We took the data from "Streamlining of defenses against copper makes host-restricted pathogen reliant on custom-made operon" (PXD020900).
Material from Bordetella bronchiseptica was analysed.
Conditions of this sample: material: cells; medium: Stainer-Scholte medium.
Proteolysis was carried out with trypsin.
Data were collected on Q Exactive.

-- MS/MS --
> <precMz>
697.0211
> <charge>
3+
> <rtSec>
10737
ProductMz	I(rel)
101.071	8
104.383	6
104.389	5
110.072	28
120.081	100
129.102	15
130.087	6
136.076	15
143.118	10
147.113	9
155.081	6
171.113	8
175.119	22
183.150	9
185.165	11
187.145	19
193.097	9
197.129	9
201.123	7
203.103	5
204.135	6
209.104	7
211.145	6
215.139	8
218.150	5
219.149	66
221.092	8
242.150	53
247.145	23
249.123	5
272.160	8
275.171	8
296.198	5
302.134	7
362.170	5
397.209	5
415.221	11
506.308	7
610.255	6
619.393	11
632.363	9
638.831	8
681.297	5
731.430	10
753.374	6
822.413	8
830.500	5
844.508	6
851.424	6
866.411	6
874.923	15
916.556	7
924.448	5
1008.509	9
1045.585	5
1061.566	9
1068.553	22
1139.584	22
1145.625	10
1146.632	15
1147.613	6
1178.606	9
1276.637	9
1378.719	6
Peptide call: AGLVGADGATHAGNYDIAFLR [90%]
Mods: none | Calculated monoisotopic mass: 2088.0389 Da | Share of listed intensity explained: 46% | Bonds covered: 9 of 20 | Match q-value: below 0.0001 | Protein match: 1-deoxy-D-xylulose-5-phosphate synthase (dxs, Q7WL37) | Measured neutral mass: 2088.041 Da
Interpreted peaks: 120.081 immonium F, 242.150 b3, 110.072 immonium H, 1068.553 y9, 1139.584 y10, 175.119 y1, 136.076 immonium Y, 874.923 y17++, 619.393 y5, 143.118 GL-CO internal, 1276.637 y11, 171.113 GL internal, 101.071 a2, 638.831 y11++, 506.308 y4, 209.104 HA internal, 866.411 y17-NH3++, 753.374 y14++, 924.448 y18++